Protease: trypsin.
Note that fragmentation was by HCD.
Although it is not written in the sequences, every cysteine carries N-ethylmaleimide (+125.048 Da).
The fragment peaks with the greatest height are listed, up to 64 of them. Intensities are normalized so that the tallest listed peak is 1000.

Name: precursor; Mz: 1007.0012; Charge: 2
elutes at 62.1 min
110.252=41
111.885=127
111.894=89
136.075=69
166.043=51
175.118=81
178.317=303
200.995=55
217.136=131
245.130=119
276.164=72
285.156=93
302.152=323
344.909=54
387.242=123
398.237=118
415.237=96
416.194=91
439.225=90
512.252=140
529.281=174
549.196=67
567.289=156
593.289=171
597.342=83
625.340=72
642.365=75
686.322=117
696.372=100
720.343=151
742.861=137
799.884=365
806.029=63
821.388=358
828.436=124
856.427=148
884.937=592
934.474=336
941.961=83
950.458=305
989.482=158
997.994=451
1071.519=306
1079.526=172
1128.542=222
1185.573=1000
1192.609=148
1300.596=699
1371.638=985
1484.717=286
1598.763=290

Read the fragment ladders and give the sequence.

The precursor ion at m/z 1007.0012 carries charge 2+, so its neutral mass is 2011.988 Da.

y-ion ladder, read starting at the C-terminus, from H2O plus a proton (19.018):
y1 175.118: +156.100 = R
y2 276.164: +101.046 = T
y3 439.225: +163.061 = Y
y? 567.289: +128.064 = a gap (could be Q, or A + G, in either order)
y? 720.343: +153.054 = H(+15.99)
y? 821.388: +101.045 = T
y? 934.474: +113.086 = L/I
y? 1071.519: +137.045 = H
y? 1128.542: +57.023 = G
y? 1185.573: +57.031 = G
y? 1300.596: +115.023 = D
y? 1371.638: +71.042 = A
y? 1484.717: +113.079 = L/I
y? 1598.763: +114.046 = N
Whole peptide (MH+) minus the last y ion: 414.23 = a gap of unknown composition

b ions read from the N-terminal end; the starting point is a proton (1.007):
b2 245.130: +244.123 = a gap (could be F + P, or L/I + M, in either order)
b3 302.152: +57.022 = G
b4 415.237: +113.085 = L/I
b5 529.281: +114.044 = N
b6 642.365: +113.084 = L/I
b? 828.436: +186.071 = a gap (could be W, or A + D, or E + G, in either order)
b? 1079.526: +251.090 = a gap (could be H + N, in either order)
b? 1192.609: +113.083 = L/I

Reading, N- to C-terminus: {244.123}GLNLADGGHLTH[+15.9949]{128.064}YTR (unresolved stretches are given as masses). Leu and Ile weigh the same, so both are written L.

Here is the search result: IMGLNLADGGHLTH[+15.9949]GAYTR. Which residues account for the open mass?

IM accounts for the 244.123 gap (calc. 244.125).
GA accounts for the 128.064 gap (calc. 128.059).
The peptide's calculated mass is 2011.990 Da.

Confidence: 0.90
Matched peaks:
175.118 → y1
276.164 → y2
439.225 → y3
567.289 → y5
720.343 → y6
821.388 → y7
934.474 → y8
1071.519 → y9
1128.542 → y10
1185.573 → y11
593.289 → y11^2+
1300.596 → y12
1371.638 → y13
686.322 → y13^2+
1484.717 → y14
742.861 → y14^2+
1598.763 → y15
799.884 → y15^2+
856.427 → y16^2+
884.937 → y17^2+
950.458 → y18^2+
245.130 → b2
302.152 → b3
415.237 → b4
529.281 → b5
642.365 → b6
828.436 → b8
1079.526 → b11
1192.609 → b12
512.252 → b5-NH3
625.340 → b6-NH3
696.372 → b7-NH3
217.136 → a2
387.242 → a4
997.994 → prec-H2O^2+
285.156 → int GLN
398.237 → int GLNL
416.194 → int MGLN
136.075 → Y immonium